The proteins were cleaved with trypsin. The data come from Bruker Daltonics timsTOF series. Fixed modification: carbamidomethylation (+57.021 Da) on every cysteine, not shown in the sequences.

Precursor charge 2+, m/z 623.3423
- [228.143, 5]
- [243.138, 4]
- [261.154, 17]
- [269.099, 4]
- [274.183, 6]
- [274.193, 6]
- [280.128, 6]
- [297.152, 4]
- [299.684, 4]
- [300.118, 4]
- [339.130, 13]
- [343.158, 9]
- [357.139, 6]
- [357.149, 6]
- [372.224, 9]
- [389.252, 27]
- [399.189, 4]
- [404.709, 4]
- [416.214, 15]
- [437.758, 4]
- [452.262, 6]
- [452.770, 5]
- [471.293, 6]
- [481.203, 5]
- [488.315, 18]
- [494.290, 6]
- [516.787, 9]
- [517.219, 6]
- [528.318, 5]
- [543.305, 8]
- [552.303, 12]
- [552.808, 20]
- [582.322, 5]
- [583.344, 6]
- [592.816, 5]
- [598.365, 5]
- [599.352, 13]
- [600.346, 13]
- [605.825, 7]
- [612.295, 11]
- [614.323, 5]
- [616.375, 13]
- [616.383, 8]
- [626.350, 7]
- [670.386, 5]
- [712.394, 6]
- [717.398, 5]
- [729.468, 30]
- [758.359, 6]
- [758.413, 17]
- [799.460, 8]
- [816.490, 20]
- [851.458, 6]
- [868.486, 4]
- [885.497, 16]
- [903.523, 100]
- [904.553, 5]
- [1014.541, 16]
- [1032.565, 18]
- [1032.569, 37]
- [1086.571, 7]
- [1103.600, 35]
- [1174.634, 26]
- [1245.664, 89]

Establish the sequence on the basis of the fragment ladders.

In neutral form, the 2+ precursor at m/z 623.3423 has a mass of 1244.670 Da.

Beginning at water plus a proton (19.018), read the y ions from the C-terminus:
y2 261.154: +242.136 = perhaps E + L/I, or K + N (order unknown)
y3 389.252: +128.098 = K
y4 488.315: +99.063 = V
y5 616.375: +128.060 = Q
y6 729.468: +113.093 = L/I
y7 816.490: +87.022 = S
y8 903.523: +87.033 = S
y9 1032.569: +129.046 = E
y10 1103.600: +71.031 = A
y11 1174.634: +71.034 = A
Intact peptide (MH+) less the final y ion: 71.04 = A

Start at 1.007 (a proton) and follow the b series from the N-terminus:
b ion 343.158: +342.151 = a stretch of undetermined residues
b ion 517.219: +174.061 = perhaps S + S
b ion 758.359: +241.140 = perhaps L/I + Q (order unknown)

From these steps alone: AAAESSLQVK(242.136 Da). L stands for leucine or isoleucine, which have the same mass.

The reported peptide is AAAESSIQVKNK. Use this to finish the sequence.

242.136 Da is NK, whose residues add up to 242.138.
The peptide's calculated mass is 1244.672 Da.

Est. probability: 99%
Annotation: 261.154 [y2], 343.158 [b4], 372.224 [y3-17], 389.252 [y3], 416.214 [int(SSIQ)], 452.262 [y8^2], 471.293 [y4-17], 488.315 [y4], 516.787 [y9^2], 517.219 [b6], 543.305 [y10-18^2], 552.303 [y10^2], 599.352 [y5-17], 612.295 [b7-18], 614.323 [precursor-18^2], 616.375 [y5], 729.468 [y6], 758.359 [b8], 799.460 [y7-17], 816.490 [y7], 885.497 [y8-18], 903.523 [y8], 1014.541 [y9-18], 1032.569 [y9], 1086.571 [y10-17], 1103.600 [y10], 1174.634 [y11], 1245.664 [precursor]